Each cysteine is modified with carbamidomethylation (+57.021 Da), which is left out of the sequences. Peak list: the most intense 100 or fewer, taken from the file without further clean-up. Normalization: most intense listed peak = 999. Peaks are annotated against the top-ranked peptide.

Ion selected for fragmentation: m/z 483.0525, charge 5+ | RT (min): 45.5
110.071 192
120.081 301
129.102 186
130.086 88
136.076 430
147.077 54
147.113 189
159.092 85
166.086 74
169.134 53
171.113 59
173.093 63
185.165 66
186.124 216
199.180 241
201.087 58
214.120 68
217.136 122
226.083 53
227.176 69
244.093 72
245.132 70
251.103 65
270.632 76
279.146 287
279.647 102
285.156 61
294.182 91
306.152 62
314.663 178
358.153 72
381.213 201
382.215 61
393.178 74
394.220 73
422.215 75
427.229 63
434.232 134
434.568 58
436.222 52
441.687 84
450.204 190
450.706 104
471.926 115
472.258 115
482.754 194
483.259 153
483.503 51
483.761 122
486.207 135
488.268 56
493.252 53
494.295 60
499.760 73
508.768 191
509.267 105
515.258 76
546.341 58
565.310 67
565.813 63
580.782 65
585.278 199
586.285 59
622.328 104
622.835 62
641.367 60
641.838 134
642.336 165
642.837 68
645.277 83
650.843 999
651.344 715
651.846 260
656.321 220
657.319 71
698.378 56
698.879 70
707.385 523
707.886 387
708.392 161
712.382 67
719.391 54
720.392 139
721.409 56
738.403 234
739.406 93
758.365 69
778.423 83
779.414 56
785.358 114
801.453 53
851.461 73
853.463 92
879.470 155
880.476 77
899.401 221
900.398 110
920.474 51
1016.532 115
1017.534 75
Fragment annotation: 147.113 [y1 +K], 294.182 [y2 +F], 381.213 [y3 +S], 494.295 [y4 +I], 641.367 [y5 +F], 778.423 [y6 +H], 879.470 [y7 +T], 1016.532 [y8 +H], 508.768 [y8^2], 565.310 [y9^2 +I], 622.328 [y10^2 +N], 650.843 [y11^2 +G], 434.232 [y11^3], 707.385 [y12^2 +L], 471.926 [y12^3], 358.153 [b3 +YGH], 486.207 [b4 +Q], 585.278 [b5 +V], 656.321 [b6 +A], 785.358 [b7 +E], 393.178 [b7^2], 899.401 [b8 +N], 450.204 [b8^2], 129.102 [y1-H2O], 130.086 [y1-NH3], 499.760 [y8-H2O^2], 641.838 [y11-H2O^2], 642.336 [y11-NH3^2], 698.378 [y12-H2O^2], 698.879 [y12-NH3^2], 441.687 [b8-NH3^2], 758.365 [b14-NH3^2], 171.113 [internal-VA], 173.093 [internal-AE-CO], 186.124 [internal-NV-CO], 201.087 [internal-AE], 214.120 [internal-NV], 226.083 [internal-EN-H2O], 244.093 [internal-EN], 285.156 [internal-LGN], 422.215 [internal-GHQV], 110.071 [immonium H], 120.081 [immonium F], 136.076 [immonium Y], 382.215 [y3+i], 434.568 [y11^3+i], 450.706 [b8^2+i], 472.258 [y12^3+i], 509.267 [y8^2+i], 565.813 [y9^2+i], 586.285 [b5+i], 622.835 [y10^2+i], 642.837 [y11-NH3^2+i], 651.344 [y11^2+i], 651.846 [y11^2+2i], 657.319 [b6+i], 707.886 [y12^2+i], 708.392 [y12^2+2i], 880.476 [y7+i], 900.398 [b8+i], 1017.534 [y8+i]
Putative peptide: YGHQVAENVLGNIHTHFISFK (99%)
Molecular formula: C111H163N31O30 | Precursor mass error: +3.3 ppm | Bonds covered: 18 of 20 | Measured neutral mass: 2410.226 Da | Stretches of unproven order: Y1-H3

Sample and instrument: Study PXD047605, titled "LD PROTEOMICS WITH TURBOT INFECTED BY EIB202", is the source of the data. Taxon: Scophthalmus maximus. Sample conditions: material: liver lipid droplets; time: 48 hours post-injection; treatment: PBS injection (control). enzyme=trypsin. Setup: Q Exactive HF, HCD.